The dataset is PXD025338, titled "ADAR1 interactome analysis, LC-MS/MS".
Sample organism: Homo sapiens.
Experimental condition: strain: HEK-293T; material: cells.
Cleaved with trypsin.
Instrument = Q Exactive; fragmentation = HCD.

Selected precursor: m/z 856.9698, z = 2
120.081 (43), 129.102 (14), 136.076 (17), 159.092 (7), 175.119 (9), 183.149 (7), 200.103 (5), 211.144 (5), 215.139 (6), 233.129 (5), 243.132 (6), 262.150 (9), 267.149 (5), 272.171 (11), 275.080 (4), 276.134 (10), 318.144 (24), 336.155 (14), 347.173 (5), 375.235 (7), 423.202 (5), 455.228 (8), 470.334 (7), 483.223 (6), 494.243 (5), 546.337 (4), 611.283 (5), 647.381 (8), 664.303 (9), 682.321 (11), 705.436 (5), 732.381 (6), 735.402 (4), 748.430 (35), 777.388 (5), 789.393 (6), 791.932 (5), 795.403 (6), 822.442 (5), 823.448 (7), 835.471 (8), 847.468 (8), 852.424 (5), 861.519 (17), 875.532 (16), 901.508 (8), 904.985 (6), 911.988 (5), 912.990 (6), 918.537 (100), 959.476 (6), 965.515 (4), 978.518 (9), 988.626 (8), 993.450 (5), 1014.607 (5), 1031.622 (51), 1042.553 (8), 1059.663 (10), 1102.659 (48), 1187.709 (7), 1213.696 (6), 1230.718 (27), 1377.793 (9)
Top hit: TSFFQALGITTK(carb)ISR
ID confidence: 90%
Close rivals: none in contention
Modifications: carbamylation on K12
Chemical formula: C77H125N21O23
Monoisotopic mass: 1711.9257 Da
Mass error: -0.4 ppm
Intensity explained: 69%
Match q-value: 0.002
Measured neutral mass: 1711.925 Da
Stretches of unproven order: T1-F3
Peak identities:
m/z 918.537: y8
m/z 1031.622: y9
m/z 1102.659: y10
m/z 120.081: imm F
m/z 748.430: y6
m/z 1230.718: y11
m/z 318.144: b3-H2O
m/z 861.519: y7
m/z 336.155: b3
m/z 682.321: b6
m/z 276.134: FQ internal
m/z 175.119: y1
m/z 664.303: b6-H2O
m/z 1377.793: y12
m/z 262.150: y2
m/z 901.508: y8-NH3
m/z 647.381: y5
m/z 455.228: a4
m/z 375.235: y3
m/z 483.223: b4
m/z 1213.696: y11-NH3
m/z 795.403: b7
m/z 215.139: IT internal
m/z 347.173: FQA internal
m/z 611.283: b5
m/z 200.103: QA internal
m/z 423.202: FFQ internal
m/z 852.424: b8
m/z 777.388: b7-H2O
m/z 494.243: FFQA internal
m/z 546.337: y4
m/z 965.515: b9